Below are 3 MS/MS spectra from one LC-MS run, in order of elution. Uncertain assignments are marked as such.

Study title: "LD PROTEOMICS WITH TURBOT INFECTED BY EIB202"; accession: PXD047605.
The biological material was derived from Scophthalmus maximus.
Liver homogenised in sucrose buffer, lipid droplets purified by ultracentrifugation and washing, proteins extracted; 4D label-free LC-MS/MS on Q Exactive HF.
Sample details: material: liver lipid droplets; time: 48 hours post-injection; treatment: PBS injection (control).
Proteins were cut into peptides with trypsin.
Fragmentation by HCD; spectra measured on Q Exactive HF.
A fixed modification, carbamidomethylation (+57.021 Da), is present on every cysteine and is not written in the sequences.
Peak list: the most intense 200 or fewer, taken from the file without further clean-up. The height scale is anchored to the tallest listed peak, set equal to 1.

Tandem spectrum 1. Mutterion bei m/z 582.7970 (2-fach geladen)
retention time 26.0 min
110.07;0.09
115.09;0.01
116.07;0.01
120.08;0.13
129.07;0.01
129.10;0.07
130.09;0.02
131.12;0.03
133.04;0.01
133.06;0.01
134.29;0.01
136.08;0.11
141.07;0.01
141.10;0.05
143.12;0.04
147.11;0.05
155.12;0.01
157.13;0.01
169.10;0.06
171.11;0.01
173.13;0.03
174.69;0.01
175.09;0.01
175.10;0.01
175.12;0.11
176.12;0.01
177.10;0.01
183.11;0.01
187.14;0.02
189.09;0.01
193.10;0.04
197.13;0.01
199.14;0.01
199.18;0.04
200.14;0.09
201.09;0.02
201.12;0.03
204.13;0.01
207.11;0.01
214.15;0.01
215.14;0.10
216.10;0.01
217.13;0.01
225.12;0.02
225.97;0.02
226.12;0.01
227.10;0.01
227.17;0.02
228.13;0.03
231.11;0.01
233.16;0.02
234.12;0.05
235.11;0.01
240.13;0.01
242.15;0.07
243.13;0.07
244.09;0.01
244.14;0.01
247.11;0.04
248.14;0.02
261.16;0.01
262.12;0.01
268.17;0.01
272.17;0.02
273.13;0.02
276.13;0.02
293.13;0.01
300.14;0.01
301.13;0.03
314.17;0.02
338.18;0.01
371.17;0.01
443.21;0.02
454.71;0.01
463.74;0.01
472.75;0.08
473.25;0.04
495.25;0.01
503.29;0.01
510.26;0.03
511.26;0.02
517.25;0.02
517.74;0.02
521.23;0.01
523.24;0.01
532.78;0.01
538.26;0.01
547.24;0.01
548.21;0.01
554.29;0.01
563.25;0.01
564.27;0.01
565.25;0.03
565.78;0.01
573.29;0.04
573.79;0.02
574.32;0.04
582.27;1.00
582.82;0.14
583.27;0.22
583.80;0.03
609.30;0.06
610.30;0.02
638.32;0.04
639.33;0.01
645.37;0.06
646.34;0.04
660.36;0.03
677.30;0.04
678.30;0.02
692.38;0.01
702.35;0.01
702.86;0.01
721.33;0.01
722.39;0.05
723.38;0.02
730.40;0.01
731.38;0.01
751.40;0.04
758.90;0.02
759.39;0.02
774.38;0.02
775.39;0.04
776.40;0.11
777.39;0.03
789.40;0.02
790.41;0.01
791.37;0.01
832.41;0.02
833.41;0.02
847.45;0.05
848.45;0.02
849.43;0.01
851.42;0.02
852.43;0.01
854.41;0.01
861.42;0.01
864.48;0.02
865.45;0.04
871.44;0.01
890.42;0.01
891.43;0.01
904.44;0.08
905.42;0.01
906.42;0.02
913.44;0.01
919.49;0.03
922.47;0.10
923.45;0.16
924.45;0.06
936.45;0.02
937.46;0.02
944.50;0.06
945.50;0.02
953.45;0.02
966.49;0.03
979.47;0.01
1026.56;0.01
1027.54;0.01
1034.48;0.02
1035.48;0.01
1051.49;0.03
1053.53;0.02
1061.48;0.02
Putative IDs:
1) IQFVNQMER - 90%
Precursor error: +3.2 ppm
What each peak is: [(923.45, "y7"), (120.08, "imm(F)"), (175.12, "y1"), (242.15, "b2"), (924.45, "y7 13C"), (677.30, "y5"), (1051.49, "y8"), (1034.48, "y8-NH3"), (517.74, "y8-NH3^2+"), (273.13, "y4-H2O^2+"), (225.12, "b2-NH3"), (517.25, "y8-H2O^2+"), (906.42, "y7-NH3"), (678.30, "y5 13C"), (905.42, "y7-H2O"), (730.40, "b6"), (1035.48, "y8-NH3 13C"), (861.42, "b7"), (563.25, "y4"), (176.12, "y1 13C"), (214.15, "a2")]

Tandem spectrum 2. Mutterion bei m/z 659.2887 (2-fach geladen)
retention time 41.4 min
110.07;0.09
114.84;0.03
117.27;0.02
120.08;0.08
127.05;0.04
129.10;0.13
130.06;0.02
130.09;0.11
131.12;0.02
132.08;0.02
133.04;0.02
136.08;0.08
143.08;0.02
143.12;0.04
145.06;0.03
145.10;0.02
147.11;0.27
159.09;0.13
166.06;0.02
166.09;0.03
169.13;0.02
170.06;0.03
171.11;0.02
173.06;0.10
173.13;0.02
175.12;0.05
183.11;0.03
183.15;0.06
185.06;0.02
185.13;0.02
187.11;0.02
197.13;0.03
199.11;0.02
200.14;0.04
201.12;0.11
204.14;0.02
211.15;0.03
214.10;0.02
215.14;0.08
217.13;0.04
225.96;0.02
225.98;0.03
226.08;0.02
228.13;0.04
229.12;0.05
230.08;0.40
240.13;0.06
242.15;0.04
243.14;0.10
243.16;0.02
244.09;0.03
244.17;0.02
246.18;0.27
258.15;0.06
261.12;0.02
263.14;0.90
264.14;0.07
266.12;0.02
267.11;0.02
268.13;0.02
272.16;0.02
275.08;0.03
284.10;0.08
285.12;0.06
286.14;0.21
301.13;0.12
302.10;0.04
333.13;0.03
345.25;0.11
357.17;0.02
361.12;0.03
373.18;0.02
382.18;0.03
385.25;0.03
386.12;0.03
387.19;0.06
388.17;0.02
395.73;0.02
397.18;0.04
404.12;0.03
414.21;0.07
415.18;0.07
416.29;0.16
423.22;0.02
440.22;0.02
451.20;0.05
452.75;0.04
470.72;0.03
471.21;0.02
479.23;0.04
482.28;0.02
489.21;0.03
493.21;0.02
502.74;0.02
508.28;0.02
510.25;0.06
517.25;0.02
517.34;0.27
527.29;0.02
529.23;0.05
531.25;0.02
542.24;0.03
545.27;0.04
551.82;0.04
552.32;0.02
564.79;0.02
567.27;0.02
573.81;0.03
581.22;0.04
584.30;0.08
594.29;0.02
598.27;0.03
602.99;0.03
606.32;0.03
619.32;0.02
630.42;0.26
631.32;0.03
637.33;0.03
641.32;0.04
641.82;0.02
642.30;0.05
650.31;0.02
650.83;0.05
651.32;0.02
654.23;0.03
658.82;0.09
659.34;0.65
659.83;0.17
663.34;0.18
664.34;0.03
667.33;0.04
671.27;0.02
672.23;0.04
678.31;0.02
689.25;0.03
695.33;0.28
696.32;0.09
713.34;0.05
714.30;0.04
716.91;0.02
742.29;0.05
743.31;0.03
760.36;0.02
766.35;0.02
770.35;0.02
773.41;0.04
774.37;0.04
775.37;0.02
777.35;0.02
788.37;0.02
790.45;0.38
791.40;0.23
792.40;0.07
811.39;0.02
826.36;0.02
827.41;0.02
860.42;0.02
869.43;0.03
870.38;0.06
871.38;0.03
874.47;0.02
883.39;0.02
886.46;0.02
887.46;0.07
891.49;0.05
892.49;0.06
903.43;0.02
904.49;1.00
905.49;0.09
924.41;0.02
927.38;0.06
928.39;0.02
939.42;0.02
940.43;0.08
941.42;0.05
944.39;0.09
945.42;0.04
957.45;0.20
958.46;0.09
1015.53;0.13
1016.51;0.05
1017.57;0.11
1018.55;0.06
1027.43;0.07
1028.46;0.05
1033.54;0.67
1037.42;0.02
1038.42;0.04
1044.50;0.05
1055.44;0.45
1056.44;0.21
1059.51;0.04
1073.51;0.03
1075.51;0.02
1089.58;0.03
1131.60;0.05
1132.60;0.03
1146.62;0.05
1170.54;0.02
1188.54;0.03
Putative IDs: no reliable match
Several fragments fit a peptide of similar m/z: GDIENCLTAVVK, charge 2, m/z 659.84; its peaks: y1 147.11, b2 173.06, y2 246.18, b3 286.14, y3 345.25, b4 415.18, y4 416.29, y5 517.34, b5 529.23, y6 630.42, b6 689.25, y7 790.45, y8 904.49, y9 1033.54, y10 1146.62

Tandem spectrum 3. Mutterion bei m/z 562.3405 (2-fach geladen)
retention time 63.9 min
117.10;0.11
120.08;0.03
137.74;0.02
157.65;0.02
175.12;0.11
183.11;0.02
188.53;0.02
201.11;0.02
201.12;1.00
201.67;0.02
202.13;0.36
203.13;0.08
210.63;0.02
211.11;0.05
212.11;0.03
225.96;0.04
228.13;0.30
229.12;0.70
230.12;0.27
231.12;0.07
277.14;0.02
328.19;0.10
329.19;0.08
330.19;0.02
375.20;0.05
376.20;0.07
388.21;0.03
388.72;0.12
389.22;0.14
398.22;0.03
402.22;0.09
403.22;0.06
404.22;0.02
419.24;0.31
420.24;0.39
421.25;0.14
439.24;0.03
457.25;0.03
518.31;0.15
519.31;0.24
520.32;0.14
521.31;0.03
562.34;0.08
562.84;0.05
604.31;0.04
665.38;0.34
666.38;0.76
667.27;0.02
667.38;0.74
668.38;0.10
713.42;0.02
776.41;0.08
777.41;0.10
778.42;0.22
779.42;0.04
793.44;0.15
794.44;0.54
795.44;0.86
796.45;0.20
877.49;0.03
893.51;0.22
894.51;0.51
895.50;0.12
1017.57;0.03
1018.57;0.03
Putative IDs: unknown
Several fragments fit a peptide of similar m/z: DIVQFVPFR, charge 2, m/z 560.81; its peaks: y1 175.12, b2 229.12, b3 328.19, y3 419.24, y4 518.31, y5 665.38, y6 793.44